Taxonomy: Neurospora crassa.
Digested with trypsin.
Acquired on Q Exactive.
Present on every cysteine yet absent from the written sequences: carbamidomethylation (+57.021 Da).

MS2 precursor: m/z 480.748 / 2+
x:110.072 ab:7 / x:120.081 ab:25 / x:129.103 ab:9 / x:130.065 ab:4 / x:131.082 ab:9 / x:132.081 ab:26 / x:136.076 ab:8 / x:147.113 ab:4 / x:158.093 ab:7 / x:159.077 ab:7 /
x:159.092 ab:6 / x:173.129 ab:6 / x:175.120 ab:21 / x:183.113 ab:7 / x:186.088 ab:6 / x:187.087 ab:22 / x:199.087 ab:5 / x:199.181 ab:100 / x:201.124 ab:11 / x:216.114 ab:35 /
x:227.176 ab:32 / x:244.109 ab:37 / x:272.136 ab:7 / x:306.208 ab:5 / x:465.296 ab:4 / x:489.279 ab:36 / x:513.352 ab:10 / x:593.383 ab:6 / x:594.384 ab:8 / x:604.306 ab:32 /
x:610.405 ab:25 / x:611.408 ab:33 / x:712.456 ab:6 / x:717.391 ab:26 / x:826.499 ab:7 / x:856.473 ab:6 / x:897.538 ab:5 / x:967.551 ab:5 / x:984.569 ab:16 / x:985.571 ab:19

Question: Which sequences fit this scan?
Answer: GWIDSLNR
Match probability: 99%
Lower-ranked matches: none in contention

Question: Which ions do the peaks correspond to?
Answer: {"158.093": "y1-NH3", "159.092": "imm W", "175.120": "y1", "216.114": "a2", "244.109": "b2", "272.136": "y2-NH3", "489.279": "y4", "604.306": "y5", "717.391": "y6"}

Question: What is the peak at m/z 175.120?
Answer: The signal at m/z 175.120 corresponds to y1, namely the last residue (R), charge 1+.

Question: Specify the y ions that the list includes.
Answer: y1, y4, y5 and y6.

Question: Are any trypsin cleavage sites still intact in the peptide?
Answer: No missed cleavages.

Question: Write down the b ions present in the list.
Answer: b2.